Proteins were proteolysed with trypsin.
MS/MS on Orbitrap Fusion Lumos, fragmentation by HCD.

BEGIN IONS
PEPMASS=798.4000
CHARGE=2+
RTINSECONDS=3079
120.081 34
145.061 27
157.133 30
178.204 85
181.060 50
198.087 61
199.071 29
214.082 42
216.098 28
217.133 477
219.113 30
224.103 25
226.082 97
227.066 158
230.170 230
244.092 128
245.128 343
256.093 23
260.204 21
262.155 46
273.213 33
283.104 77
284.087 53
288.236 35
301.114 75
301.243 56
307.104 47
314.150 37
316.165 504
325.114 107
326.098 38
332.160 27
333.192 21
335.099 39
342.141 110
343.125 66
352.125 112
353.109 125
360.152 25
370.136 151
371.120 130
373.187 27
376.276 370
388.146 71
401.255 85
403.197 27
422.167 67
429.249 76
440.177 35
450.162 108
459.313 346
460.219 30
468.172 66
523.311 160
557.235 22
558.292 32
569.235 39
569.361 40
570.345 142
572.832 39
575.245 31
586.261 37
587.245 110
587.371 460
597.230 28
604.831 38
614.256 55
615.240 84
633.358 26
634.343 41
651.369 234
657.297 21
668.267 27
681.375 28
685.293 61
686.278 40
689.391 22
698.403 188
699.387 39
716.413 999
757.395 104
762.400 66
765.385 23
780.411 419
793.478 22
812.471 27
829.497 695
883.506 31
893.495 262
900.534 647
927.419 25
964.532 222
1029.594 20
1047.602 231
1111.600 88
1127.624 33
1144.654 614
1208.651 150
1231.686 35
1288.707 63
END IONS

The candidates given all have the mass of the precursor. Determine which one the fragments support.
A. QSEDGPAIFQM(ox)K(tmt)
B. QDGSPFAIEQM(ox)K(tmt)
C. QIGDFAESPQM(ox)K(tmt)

Candidate B. Matching the b and y ions to the spectrum gives 4 for A, 12 for B and 3 for C.

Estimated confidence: almost certain, 99%
Ion assignments: 716.41 y(4)-64, 829.50 y(5)-64, 900.53 y(6)-64, 1144.65 y(8)-64, 316.17 int. PFA, 587.37 y(3)-64, 780.41 y(4), 376.28 y(1), 459.31 y(2)-64, 893.50 y(5), 651.37 y(3), 1047.60 y(7)-64, 230.17 cleaved tag, 964.53 y(6), 523.31 y(2), 227.07 b(2)-17, 370.14 b(4)-18, 1208.65 y(8), 371.12 b(4)-17, 244.09 b(2), 226.08 b(2)-18, 1111.60 y(7), 615.24 b(6)-17, 283.10 b(3)-18, 429.25 int. PFAI, 301.11 b(3), 388.15 b(4), 762.40 y(4)-18, 468.17 b(5)-17, 1288.71 y(10)-64, 685.29 b(7)-18, 614.26 b(6)-18, 284.09 b(3)-17, 634.34 y(3)-17, 686.28 b(7)-17, 572.83 y(8)-64^2+, 604.83 y(8)^2+, 314.15 int. SPF-18, 1231.69 y(9)-64, 120.08 immonium F, 558.29 int. PFAIE, 216.10 a(2), 403.20 int. SPFA, 332.16 int. SPF, 633.36 y(3)-18, 927.42 b(9)-18, 360.15 a(4)